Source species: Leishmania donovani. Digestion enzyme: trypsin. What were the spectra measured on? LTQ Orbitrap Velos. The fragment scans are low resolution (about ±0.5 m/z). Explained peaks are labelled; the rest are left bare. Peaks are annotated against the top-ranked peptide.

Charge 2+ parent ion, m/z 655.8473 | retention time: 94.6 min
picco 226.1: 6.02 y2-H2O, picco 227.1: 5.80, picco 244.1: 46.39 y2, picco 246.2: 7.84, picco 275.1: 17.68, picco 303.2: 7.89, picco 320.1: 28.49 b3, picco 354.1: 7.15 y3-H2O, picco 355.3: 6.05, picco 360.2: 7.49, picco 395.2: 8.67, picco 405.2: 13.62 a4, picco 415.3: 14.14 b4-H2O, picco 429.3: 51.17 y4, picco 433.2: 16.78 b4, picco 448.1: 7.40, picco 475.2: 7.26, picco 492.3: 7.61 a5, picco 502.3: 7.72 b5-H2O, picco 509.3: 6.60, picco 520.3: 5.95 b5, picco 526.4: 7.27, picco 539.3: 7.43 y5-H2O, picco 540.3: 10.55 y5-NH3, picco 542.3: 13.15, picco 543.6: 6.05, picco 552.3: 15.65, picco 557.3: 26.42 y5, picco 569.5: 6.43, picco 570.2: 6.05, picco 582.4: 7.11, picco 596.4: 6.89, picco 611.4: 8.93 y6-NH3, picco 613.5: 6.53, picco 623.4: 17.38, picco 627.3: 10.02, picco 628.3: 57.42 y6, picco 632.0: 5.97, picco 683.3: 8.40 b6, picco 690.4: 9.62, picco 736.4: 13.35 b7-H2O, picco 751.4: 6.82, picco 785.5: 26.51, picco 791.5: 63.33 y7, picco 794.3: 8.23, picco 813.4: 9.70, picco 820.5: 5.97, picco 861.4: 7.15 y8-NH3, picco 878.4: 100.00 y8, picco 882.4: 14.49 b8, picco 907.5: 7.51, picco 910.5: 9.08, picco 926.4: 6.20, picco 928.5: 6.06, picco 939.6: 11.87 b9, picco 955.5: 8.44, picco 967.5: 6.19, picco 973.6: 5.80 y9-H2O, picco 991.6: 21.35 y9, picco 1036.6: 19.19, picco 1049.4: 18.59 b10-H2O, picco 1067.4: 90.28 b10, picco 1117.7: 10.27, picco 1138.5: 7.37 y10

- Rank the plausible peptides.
  1. TAFLSYAQGQPK (prob. 99%)

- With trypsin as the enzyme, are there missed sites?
  None were missed.